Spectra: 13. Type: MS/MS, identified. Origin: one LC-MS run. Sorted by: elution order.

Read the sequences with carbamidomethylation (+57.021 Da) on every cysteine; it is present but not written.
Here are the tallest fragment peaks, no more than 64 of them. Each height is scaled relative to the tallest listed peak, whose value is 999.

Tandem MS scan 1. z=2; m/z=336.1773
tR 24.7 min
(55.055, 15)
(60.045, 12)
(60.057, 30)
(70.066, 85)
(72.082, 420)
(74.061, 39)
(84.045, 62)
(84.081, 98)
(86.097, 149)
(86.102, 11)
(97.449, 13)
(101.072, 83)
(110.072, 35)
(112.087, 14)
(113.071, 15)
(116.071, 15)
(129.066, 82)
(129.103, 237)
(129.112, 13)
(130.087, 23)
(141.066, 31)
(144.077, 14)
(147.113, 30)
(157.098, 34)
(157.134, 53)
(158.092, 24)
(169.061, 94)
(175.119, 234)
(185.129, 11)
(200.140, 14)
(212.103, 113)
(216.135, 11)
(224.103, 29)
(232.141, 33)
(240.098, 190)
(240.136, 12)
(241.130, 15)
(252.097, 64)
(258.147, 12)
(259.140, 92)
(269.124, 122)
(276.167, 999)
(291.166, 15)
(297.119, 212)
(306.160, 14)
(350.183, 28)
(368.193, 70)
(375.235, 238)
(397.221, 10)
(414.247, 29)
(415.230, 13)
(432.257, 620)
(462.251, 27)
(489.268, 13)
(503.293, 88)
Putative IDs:
* [Gln->pyro-Glu]-QGAGVTR (0.99)
Assignments: 72.082 -> Imm-V, 74.061 -> Imm-T, 84.045 -> a_1, 101.072 -> Imm-Q, 112.087 -> Imm-R-NH3, 129.066 -> GA internal, 129.103 -> GV-CO internal, 141.066 -> a_2, 157.098 -> GV internal, 158.092 -> y_1-NH3, 169.061 -> b_2, 175.119 -> y_1, 212.103 -> a_3, 240.098 -> b_3, 240.136 -> GVT-H2O internal, 258.147 -> GVT internal, 259.140 -> y_2-NH3, 269.124 -> a_4, 276.167 -> y_2, 297.119 -> b_4, 375.235 -> y_3, 414.247 -> y_4-H2O, 415.230 -> y_4-NH3, 432.257 -> y_4, 503.293 -> y_5

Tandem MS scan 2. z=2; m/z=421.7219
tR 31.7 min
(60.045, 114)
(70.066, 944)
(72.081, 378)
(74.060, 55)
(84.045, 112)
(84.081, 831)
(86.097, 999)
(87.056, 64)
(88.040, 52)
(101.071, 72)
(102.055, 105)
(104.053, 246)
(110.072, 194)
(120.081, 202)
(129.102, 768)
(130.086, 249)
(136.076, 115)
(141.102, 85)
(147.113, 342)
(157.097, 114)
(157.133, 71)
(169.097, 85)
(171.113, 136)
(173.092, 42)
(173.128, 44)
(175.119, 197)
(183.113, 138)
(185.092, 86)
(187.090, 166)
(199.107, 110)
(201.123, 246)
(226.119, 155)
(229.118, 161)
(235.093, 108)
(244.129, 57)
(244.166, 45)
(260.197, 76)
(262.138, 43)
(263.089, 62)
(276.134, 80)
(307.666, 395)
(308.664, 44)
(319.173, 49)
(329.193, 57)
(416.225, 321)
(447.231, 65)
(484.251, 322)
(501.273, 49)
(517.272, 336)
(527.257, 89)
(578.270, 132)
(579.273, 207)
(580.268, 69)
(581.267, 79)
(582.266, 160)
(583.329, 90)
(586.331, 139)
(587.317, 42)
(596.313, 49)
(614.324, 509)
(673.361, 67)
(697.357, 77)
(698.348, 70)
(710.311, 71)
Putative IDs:
* LDPTSGPR (0.99)
Assignments: 60.045 -> Imm-S, 70.066 -> Imm-P, 74.060 -> Imm-T, 86.097 -> Imm-L/I, 88.040 -> Imm-D, 175.119 -> y_1, 201.123 -> a_2, 229.118 -> b_2, 307.666 -> y_6 2+, 329.193 -> y_3, 416.225 -> y_4, 517.272 -> y_5, 596.313 -> y_6-H2O, 614.324 -> y_6

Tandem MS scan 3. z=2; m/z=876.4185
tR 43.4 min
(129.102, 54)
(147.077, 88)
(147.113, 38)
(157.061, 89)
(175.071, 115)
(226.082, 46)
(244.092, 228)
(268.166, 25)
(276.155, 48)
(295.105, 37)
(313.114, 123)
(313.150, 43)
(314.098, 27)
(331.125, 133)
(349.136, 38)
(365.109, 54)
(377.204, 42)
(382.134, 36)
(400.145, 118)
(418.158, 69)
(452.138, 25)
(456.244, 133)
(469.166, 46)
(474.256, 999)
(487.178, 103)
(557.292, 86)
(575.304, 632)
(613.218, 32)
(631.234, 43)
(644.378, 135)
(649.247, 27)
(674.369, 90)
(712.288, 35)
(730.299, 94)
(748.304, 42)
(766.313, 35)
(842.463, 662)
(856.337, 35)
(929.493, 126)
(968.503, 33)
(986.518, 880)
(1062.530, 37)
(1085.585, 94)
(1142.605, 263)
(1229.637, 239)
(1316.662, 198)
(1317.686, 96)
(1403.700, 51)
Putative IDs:
* SSSSSSSGVGSPAVTPTEK (0.99)
Assignments: 129.102 -> y_1-H2O, 147.077 -> a_2, 147.113 -> y_1, 157.061 -> b_2-H2O, 175.071 -> b_2, 244.092 -> b_3-H2O, 268.166 -> PAV internal, 276.155 -> y_2, 313.150 -> GSPA internal, 331.125 -> b_4-H2O, 349.136 -> b_4, 377.204 -> y_3, 418.158 -> b_5-H2O, 456.244 -> y_4-H2O, 474.256 -> y_4, 557.292 -> y_5-H2O, 575.304 -> y_5, 649.247 -> b_8-H2O, 674.369 -> y_6, 748.304 -> b_9-H2O, 842.463 -> y_8, 929.493 -> y_9, 968.503 -> y_10-H2O, 986.518 -> y_10, 1085.585 -> y_11, 1142.605 -> y_12, 1229.637 -> y_13, 1316.662 -> y_14, 1403.700 -> y_15

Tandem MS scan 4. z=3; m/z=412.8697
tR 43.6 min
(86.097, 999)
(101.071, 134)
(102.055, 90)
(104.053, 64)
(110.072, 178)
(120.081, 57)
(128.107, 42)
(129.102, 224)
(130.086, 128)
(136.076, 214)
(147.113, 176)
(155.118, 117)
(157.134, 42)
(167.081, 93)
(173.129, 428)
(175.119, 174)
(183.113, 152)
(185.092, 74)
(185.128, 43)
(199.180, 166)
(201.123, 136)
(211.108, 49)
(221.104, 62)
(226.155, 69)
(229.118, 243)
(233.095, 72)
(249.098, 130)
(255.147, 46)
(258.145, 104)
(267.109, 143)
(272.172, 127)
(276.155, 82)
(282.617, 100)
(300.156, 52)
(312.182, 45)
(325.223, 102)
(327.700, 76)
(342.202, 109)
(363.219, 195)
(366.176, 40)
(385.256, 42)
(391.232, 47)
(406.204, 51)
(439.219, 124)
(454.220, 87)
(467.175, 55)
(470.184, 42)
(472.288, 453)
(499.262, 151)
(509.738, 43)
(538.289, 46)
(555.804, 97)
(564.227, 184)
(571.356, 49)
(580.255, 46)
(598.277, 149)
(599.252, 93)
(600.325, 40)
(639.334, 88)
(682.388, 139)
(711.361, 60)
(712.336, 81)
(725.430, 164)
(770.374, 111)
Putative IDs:
* TVEHMTVYEK (0.99)
Assignments: 102.055 -> Imm-E, 104.053 -> Imm-M, 110.072 -> Imm-H, 129.102 -> y_1-H2O, 130.086 -> y_1-NH3, 136.076 -> Imm-Y, 147.113 -> y_1, 173.129 -> a_2, 183.113 -> b_2-H2O, 201.123 -> b_2, 211.108 -> y_3-H2O 2+, 258.145 -> y_2-H2O, 276.155 -> y_2, 366.176 -> VEH internal, 439.219 -> y_3, 454.220 -> y_7 2+, 509.738 -> y_8-H2O 2+, 538.289 -> y_4, 580.255 -> b_5-H2O, 639.334 -> y_5, 770.374 -> y_6

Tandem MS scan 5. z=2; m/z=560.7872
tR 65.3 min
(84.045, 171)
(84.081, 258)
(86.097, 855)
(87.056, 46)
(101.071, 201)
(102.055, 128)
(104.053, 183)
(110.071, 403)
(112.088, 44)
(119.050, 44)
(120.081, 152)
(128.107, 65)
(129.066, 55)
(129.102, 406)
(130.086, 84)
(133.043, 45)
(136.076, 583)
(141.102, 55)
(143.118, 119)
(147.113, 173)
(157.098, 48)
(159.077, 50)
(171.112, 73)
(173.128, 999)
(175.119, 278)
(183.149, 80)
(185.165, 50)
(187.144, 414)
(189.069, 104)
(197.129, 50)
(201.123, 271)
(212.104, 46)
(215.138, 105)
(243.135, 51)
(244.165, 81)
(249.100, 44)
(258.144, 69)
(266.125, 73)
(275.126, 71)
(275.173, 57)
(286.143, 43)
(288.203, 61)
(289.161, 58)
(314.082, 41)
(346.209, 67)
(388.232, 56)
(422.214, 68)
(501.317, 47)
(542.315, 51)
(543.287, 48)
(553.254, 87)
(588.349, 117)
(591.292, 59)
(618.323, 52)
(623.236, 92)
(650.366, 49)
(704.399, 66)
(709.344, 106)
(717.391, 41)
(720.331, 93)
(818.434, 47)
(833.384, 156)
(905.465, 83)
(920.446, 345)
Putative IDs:
* TVSLENMAQK (0.99)
Assignments: 84.045 -> Imm-E-H2O, 84.081 -> Imm-K-NH3, 86.097 -> Imm-L/I, 87.056 -> Imm-N, 101.071 -> Imm-Q, 102.055 -> Imm-E, 104.053 -> Imm-M, 129.102 -> y_1-H2O, 130.086 -> y_1-NH3, 147.113 -> y_1, 173.128 -> a_2, 201.123 -> b_2, 258.144 -> y_2-NH3, 275.173 -> y_2, 346.209 -> y_3, 591.292 -> y_5, 720.331 -> y_6, 920.446 -> y_8

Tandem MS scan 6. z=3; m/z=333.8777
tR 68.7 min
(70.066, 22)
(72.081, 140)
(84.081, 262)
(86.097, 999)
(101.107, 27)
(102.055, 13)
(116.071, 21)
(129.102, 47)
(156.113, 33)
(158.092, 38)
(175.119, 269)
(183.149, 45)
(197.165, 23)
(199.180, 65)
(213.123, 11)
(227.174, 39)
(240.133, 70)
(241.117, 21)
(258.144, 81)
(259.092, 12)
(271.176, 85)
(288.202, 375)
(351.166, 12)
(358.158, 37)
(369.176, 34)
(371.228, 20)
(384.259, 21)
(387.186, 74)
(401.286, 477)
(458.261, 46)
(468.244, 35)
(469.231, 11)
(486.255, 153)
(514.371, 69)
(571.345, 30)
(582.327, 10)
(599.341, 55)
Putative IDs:
* KEEVLILR (0.99)
Assignments: 72.081 -> Imm-V, 84.081 -> Imm-K-NH3, 86.097 -> Imm-L/I, 101.107 -> a_1, 102.055 -> Imm-E, 158.092 -> y_1-NH3, 175.119 -> y_1, 199.180 -> LI-CO internal, 227.174 -> LI internal, 240.133 -> b_2-H2O, 241.117 -> b_2-NH3, 258.144 -> b_2, 259.092 -> EE internal, 271.176 -> y_2-NH3, 288.202 -> y_2, 358.158 -> EEV internal, 369.176 -> b_3-H2O, 384.259 -> y_3-NH3, 387.186 -> b_3, 401.286 -> y_3, 458.261 -> a_4, 468.244 -> b_4-H2O, 469.231 -> b_4-NH3, 486.255 -> b_4, 514.371 -> y_4, 571.345 -> a_5, 599.341 -> b_5

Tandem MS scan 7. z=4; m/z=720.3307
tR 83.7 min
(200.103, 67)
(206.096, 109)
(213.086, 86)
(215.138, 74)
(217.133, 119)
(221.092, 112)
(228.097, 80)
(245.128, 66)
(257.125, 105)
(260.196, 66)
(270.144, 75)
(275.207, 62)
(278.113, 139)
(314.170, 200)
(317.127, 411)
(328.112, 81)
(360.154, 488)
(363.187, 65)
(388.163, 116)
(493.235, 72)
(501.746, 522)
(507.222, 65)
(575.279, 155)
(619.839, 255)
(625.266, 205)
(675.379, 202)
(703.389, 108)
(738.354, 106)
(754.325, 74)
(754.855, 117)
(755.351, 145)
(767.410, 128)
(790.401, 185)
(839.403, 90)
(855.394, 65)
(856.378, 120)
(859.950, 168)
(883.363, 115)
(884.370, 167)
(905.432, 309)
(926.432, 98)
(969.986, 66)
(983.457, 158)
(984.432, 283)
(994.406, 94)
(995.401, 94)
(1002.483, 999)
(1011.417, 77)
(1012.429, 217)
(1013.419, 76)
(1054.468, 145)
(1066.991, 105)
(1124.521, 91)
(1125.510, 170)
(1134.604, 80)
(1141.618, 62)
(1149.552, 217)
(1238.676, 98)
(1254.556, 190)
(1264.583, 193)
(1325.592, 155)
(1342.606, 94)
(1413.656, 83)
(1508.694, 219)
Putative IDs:
* MGQAGSTISNSHAQPFDFPDDSQNAKK (0.90)
Assignments: 200.103 -> QA internal, 213.086 -> PD internal, 215.138 -> TI internal, 217.133 -> PF-CO internal, 245.128 -> PF internal, 257.125 -> GQA internal, 275.207 -> y_2, 317.127 -> b_3, 328.112 -> PDD internal, 360.154 -> PFD internal, 388.163 -> b_4, 493.235 -> y_9-NH3 2+, 501.746 -> y_9 2+, 507.222 -> PFDF internal, 575.279 -> y_10 2+, 675.379 -> y_6, 754.855 -> y_13 2+, 755.351 -> y_13 2+ iso1, 790.401 -> y_7, 856.378 -> b_17-H2O 2+, 905.432 -> y_8, 1002.483 -> y_9, 1066.991 -> y_19 2+, 1149.552 -> y_10, 1264.583 -> y_11, 1508.694 -> y_13

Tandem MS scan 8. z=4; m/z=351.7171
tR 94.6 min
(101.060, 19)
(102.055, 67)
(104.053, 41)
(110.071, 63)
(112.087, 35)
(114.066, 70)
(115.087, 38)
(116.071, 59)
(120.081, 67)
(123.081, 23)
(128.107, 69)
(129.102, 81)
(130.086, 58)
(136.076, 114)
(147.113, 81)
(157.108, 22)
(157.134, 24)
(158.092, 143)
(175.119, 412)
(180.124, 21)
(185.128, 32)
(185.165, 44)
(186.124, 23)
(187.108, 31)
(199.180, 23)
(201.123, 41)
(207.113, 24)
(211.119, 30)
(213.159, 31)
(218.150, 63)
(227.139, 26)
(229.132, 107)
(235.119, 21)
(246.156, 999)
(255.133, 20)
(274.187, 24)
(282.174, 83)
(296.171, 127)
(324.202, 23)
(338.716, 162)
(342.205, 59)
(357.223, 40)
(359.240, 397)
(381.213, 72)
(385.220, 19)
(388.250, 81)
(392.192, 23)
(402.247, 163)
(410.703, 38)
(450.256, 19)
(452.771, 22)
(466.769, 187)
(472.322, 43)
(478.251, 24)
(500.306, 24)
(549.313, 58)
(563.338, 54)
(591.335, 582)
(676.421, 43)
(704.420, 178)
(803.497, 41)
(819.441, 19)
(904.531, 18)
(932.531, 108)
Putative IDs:
* LSRPHLVELLAR (0.99)
Assignments: 102.055 -> Imm-E, 110.071 -> Imm-H, 112.087 -> Imm-R-NH3, 157.108 -> y_1-H2O, 157.134 -> LA-CO internal, 158.092 -> y_1-NH3, 175.119 -> y_1, 180.124 -> y_3 2+, 185.128 -> LA internal, 185.165 -> LV-CO internal, 201.123 -> b_2, 213.159 -> LV internal, 229.132 -> y_2-NH3, 235.119 -> PH internal, 246.156 -> y_2, 296.171 -> b_5 2+, 342.205 -> y_6-NH3 2+, 357.223 -> b_3, 359.240 -> y_3, 402.247 -> b_7 2+, 466.769 -> b_8 2+, 472.322 -> y_4, 478.251 -> SRPH internal, 563.338 -> a_5, 591.335 -> b_5, 676.421 -> a_6, 704.420 -> b_6, 904.531 -> a_8, 932.531 -> b_8

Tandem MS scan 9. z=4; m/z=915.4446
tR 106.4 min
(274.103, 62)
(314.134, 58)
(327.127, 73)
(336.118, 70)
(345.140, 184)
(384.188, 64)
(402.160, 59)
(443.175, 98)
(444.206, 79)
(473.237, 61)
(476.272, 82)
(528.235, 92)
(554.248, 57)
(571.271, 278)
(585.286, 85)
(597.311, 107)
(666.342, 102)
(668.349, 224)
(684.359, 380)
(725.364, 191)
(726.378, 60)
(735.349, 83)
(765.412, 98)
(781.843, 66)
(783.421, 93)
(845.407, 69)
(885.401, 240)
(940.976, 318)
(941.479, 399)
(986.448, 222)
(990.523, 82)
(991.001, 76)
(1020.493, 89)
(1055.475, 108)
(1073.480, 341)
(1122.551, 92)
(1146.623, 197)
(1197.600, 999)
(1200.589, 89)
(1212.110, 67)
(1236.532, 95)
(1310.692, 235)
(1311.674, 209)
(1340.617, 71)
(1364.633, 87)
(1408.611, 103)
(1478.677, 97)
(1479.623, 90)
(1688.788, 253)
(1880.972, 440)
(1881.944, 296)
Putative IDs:
* RPGASQAGCTSYGDTAVVPSEEKLPSSYSSLTLDK (0.90)
Assignments: 274.103 -> GDT internal, 314.134 -> PSE internal, 336.118 -> YGD internal, 345.140 -> GDTA internal, 443.175 -> PSEE internal, 476.272 -> y_4, 528.235 -> b_11-H2O 2+, 571.271 -> PSEEK internal, 597.311 -> b_6, 668.349 -> b_7, 684.359 -> PSEEKL internal, 725.364 -> b_8, 781.843 -> b_16-H2O 2+, 885.401 -> b_9, 940.976 -> y_17 2+, 941.479 -> y_17 2+ iso1, 986.448 -> b_10, 990.523 -> y_18 2+, 1055.475 -> b_11-H2O, 1073.480 -> b_11, 1197.600 -> y_11, 1212.110 -> y_23 2+, 1236.532 -> b_12, 1310.692 -> y_12, 1408.611 -> b_14, 1880.972 -> y_17

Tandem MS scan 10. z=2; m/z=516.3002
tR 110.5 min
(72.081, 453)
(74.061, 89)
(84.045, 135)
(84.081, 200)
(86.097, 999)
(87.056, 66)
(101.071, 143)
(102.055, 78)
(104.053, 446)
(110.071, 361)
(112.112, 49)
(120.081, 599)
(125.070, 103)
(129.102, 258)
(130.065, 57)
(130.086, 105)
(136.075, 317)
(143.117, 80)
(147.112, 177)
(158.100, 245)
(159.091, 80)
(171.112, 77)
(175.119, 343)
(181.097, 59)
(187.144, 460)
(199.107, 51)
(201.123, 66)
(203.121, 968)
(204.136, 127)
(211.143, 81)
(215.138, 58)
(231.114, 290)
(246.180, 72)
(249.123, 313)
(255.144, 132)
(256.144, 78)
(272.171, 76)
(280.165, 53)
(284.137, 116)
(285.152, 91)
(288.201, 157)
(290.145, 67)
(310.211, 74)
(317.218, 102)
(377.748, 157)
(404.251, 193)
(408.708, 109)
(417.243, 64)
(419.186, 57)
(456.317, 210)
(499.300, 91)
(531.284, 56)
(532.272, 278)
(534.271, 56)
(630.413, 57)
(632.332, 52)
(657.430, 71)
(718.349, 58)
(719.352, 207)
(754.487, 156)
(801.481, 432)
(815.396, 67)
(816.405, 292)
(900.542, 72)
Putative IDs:
* MVGNLLSLGK (0.99)
Assignments: 72.081 -> Imm-V, 84.081 -> Imm-K-NH3, 86.097 -> Imm-L/I, 87.056 -> Imm-N, 104.053 -> Imm-M, 129.102 -> y_1-H2O, 130.086 -> y_1-NH3, 147.112 -> y_1, 203.121 -> a_2, 204.136 -> y_2, 231.114 -> b_2, 317.218 -> y_3, 404.251 -> y_4, 630.413 -> y_6, 801.481 -> y_8, 900.542 -> y_9

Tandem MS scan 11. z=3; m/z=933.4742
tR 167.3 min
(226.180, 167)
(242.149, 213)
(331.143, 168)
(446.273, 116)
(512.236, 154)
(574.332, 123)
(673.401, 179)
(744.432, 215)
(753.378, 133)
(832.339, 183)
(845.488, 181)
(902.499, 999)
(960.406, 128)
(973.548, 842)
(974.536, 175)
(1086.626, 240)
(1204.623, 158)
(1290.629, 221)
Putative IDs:
* GTEQGEMVQPGDEILQLAGTAVQGLTR (0.90)
Assignments: 242.149 -> LQ internal, 446.273 -> y_4, 512.236 -> PGDEI internal, 574.332 -> y_5, 673.401 -> y_6, 744.432 -> y_7, 832.339 -> b_8, 845.488 -> y_8, 902.499 -> y_9, 960.406 -> b_9, 973.548 -> y_10, 1086.626 -> y_11

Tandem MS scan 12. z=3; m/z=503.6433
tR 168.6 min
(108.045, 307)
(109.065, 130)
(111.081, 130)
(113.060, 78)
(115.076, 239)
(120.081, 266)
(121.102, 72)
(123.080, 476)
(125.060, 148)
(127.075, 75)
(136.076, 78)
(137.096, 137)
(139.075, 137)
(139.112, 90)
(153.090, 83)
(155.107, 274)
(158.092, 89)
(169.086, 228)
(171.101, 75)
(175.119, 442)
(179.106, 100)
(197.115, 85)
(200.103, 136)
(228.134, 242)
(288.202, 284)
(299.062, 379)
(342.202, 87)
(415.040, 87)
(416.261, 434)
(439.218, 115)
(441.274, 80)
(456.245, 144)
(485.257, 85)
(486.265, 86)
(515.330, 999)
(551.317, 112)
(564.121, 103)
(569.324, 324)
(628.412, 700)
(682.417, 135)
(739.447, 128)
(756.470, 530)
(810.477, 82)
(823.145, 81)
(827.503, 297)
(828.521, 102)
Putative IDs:
* QVLDLLAQLVQLR (0.99)
Assignments: 158.092 -> y_1-NH3, 175.119 -> y_1, 200.103 -> AQ internal, 228.134 -> b_2, 288.202 -> y_2, 342.202 -> LDL internal, 416.261 -> y_3, 439.218 -> b_4-NH3, 441.274 -> VLDL internal, 456.245 -> b_4, 515.330 -> y_4, 551.317 -> b_5-H2O, 569.324 -> b_5, 628.412 -> y_5, 682.417 -> b_6, 739.447 -> y_6-NH3, 756.470 -> y_6, 810.477 -> y_7-NH3, 827.503 -> y_7

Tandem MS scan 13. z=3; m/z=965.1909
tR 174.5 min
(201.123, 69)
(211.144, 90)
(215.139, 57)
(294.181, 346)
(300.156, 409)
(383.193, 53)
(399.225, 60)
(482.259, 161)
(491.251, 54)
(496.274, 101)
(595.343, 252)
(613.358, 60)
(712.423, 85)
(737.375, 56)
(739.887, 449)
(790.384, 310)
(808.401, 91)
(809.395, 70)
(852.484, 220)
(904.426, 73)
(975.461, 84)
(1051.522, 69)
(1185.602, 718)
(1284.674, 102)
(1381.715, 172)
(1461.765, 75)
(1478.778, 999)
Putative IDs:
* DAIVTIVSAMSTIIPPVPLANPENQFR (0.90)
Assignments: 201.123 -> VT internal, 211.144 -> IP internal, 215.139 -> TI internal, 294.181 -> PPV internal, 300.156 -> b_3, 399.225 -> b_4, 482.259 -> b_5-H2O, 595.343 -> b_6-H2O, 613.358 -> b_6, 712.423 -> b_7, 739.887 -> y_13 2+, 790.384 -> y_6, 852.484 -> b_9-H2O, 904.426 -> y_7, 975.461 -> y_8, 1185.602 -> y_10, 1284.674 -> y_11, 1381.715 -> y_12, 1461.765 -> y_13-NH3, 1478.778 -> y_13

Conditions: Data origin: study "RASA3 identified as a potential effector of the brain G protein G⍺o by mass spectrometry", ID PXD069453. Source species: Mus musculus. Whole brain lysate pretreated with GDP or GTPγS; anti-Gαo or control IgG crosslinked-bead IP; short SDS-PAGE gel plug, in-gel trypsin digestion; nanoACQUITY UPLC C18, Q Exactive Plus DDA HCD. Experimental condition: material: whole brain lysate immunoprecipitate; treatment: anti-Gαo IP, GDP; dose: 100 µM nucleotide; extract: gel plug in-gel tryptic digest. The enzyme used for digestion was trypsin. Spectra from Q Exactive Plus.